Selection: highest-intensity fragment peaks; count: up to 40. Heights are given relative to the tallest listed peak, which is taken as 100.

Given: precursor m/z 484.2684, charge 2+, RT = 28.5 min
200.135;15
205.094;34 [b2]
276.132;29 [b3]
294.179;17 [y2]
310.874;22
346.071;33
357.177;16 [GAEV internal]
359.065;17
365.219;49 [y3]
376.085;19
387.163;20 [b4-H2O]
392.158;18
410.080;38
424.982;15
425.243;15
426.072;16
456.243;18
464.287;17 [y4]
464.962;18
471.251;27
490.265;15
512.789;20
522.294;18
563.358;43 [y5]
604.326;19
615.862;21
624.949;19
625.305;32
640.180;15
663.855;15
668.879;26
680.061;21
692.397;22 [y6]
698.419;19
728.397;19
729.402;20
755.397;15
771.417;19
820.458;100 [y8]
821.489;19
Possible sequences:
- FGAEVVAKF - 99%
Modifications: none | Monoisotopic mass: 966.5175 Da | Mass error: +4.9 ppm | Explained intensity: 37% | Cleavages seen: 7 of 8 | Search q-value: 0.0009

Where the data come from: The sample material stems from Mus musculus. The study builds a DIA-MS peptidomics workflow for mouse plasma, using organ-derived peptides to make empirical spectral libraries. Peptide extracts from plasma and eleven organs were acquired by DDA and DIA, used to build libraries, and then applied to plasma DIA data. Sample conditions: material: plasma; extract: endogenous peptide extract. The peptides went into the measurement without being digested by a protease. Measurements were performed with timsTOF HT as the instrument.